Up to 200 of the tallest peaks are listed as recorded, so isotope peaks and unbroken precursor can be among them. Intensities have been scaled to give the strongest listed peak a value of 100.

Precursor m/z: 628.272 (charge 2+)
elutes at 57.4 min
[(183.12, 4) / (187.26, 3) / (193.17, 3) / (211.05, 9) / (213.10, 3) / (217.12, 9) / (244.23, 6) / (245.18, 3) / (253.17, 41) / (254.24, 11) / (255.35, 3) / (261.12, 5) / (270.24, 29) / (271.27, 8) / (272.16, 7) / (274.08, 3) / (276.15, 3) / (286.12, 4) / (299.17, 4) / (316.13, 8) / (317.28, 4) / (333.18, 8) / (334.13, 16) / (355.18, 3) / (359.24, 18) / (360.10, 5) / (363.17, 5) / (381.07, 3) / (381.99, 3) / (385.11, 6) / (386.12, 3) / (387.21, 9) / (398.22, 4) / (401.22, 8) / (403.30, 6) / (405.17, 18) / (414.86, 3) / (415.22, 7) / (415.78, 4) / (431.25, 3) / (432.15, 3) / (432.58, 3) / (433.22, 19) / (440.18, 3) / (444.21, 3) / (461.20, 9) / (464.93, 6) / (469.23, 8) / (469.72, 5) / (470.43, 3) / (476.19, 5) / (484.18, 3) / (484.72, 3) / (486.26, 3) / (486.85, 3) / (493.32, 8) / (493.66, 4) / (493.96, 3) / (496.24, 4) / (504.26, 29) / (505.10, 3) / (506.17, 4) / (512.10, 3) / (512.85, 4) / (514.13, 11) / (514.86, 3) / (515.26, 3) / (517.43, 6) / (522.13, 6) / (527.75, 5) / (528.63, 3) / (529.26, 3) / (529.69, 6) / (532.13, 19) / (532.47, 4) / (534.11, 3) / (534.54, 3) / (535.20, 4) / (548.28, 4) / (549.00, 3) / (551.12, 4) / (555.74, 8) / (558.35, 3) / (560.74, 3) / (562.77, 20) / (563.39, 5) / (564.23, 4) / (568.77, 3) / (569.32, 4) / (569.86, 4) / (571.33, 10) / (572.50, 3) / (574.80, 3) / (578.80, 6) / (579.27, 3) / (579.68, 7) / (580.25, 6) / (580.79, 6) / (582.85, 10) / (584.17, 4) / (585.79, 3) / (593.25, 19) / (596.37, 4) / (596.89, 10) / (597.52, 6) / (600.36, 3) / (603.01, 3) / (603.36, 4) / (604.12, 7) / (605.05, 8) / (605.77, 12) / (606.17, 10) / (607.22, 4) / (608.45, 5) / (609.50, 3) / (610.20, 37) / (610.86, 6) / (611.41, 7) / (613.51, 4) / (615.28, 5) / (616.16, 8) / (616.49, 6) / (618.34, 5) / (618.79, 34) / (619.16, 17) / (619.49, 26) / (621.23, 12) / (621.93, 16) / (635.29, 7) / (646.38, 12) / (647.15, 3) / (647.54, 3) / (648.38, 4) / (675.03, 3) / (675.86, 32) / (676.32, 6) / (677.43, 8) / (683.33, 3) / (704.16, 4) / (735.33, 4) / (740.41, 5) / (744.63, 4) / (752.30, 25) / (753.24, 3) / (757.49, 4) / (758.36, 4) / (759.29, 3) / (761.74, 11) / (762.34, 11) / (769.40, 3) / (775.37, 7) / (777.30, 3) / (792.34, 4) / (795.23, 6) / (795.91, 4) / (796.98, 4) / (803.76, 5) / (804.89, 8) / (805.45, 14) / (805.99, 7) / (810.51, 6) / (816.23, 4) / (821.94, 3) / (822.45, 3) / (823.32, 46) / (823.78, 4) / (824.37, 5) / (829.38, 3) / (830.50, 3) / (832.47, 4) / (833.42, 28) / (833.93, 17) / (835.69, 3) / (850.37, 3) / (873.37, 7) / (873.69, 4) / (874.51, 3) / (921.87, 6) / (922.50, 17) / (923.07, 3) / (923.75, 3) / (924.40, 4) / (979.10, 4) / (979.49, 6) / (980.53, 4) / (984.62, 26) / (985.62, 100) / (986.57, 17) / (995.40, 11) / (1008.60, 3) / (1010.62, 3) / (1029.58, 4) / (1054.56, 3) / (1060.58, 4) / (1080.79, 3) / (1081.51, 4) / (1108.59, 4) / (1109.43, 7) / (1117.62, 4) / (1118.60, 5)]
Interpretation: ADFVAMC[Carbamidomethyl]EANK - confident
Molecular formula: C52H82N14O18S2; Calculated monoisotopic mass: 1254.5373 Da; Backbone bonds with an ion: 8 of 10; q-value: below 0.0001; From protein: ARMET C-terminal domain-containing protein (AB1Y20_011769, A0AB34IID2); Protein positions: 46-56
Matched peaks: 261.12 y2, 316.13 b3-H2O, 334.13 b3, 405.17 a4, 415.22 b4-H2O, 433.22 b4, 461.20 y4, 486.26 b5-H2O, 504.26 b5, 505.10 b5 iso1, 618.79 precursor-H2O^2, 621.23 y5, 635.29 b6, 752.30 y6, 753.24 y6 iso1, 777.30 b7-H2O, 823.32 y7, 922.50 y8, 924.40 b8, 995.40 b9, 1109.43 b10

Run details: Material from Prymnesium parvum was analysed. Recorded for this sample: strain: 12B1; material: lyophilized cell pellet; extract: tryptic peptides (urea/SDS lysate). Enzyme used for proteolysis: trypsin. Instrument used: Orbitrap Fusion. Fragmentation used: CID. Fragments were measured at unit resolution, so match them within 0.5 m/z.